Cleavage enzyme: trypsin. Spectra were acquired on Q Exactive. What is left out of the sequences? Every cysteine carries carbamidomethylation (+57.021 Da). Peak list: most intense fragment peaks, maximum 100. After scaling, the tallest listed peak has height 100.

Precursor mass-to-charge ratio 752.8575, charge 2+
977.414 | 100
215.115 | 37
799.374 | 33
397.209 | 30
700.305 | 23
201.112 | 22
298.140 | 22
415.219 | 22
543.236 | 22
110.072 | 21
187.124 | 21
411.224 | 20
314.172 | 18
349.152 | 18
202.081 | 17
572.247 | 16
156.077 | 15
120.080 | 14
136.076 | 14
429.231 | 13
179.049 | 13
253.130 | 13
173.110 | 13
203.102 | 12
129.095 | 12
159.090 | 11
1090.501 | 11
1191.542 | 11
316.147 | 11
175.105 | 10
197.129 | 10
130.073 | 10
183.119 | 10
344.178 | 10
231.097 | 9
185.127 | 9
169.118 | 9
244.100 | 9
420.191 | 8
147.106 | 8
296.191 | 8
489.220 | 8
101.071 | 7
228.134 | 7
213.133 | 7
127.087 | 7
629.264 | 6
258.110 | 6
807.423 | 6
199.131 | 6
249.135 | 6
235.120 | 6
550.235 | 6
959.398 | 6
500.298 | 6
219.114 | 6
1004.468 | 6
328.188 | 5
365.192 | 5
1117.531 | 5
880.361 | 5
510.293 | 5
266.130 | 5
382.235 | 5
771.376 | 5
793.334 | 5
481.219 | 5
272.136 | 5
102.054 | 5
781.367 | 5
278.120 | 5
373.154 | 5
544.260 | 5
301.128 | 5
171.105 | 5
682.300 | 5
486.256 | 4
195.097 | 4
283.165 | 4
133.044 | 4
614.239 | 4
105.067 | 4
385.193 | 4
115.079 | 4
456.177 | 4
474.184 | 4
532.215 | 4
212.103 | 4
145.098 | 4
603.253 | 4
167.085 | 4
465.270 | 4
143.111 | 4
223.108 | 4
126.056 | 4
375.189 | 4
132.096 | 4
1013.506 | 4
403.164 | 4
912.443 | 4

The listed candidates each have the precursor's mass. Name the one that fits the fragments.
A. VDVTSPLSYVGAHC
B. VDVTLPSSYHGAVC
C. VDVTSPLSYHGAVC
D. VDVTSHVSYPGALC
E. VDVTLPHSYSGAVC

B; VDVTLPSSYHGAVC. b and y ions matched in the spectrum: 7 for A, 12 for B, 9 for C, 6 for D and 10 for E.

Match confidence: confident
Interpreted peaks: {"imm(H)": 110.072, "imm(C(cam))": 133.044, "imm(Y)": 136.076, "y1": 179.049, "internal GAV": 228.134, "y2": 278.120, "b3": 314.172, "y3": 349.152, "internal HGAV": 365.192, "b4-18": 397.209, "b4": 415.219, "y9^2+": 489.220, "b5-18": 510.293, "y5": 543.236, "internal PSSYH": 572.247, "y7": 793.334, "y8": 880.361, "y9-18": 959.398, "y9": 977.414, "y10": 1090.501, "y11": 1191.542}